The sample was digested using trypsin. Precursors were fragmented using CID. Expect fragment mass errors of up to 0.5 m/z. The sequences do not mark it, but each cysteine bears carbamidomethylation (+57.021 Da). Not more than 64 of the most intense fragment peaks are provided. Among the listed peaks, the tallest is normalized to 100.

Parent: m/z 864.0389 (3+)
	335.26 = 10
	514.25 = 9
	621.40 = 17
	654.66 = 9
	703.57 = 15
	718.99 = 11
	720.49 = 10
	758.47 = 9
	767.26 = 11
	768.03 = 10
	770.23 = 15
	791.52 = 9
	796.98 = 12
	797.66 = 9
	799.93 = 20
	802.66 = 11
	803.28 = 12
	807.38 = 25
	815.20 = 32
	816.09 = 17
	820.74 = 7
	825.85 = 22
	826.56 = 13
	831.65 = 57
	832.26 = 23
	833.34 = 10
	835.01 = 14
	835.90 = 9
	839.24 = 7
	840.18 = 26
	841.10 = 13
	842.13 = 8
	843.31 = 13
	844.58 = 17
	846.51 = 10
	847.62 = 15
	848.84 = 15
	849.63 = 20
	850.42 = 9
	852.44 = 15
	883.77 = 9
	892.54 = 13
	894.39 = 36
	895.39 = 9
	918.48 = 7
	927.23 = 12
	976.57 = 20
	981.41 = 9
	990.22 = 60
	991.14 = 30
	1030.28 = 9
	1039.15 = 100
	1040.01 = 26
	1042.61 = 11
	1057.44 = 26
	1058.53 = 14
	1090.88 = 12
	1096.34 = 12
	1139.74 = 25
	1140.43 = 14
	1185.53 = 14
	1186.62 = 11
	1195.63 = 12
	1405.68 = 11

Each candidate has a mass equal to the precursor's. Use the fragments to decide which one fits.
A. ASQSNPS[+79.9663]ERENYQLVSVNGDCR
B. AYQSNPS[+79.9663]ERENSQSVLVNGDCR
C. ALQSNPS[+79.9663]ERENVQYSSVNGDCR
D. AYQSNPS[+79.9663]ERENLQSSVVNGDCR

C

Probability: 0.98
Fragment matches: 335.26 (y2), 621.40 (y5), 720.49 (y6), 807.38 (y7), 894.39 (y8), 1057.44 (y9), 1185.53 (y10), 1039.15 (y17 2+), 1096.34 (y18 2+), 1139.74 (y19 2+), 514.25 (b5), 1405.68 (b12), 703.57 (b12 2+), 767.26 (b13 2+), 848.84 (b14 2+), 892.54 (b15 2+), 1042.61 (b18 2+), 758.47 (b13-H2O 2+), 799.93 (b14-H3PO4 2+), 976.57 (b17-H2O 2+), 654.66 (b12-H3PO4 2+ or y16-H2O 3+), 990.22 (y16 2+ or y17-H3PO4 2+), 831.65 (precursor-H3PO4 3+), 895.39 (y8 isotope), 1058.53 (y9 isotope), 1186.62 (y10 isotope)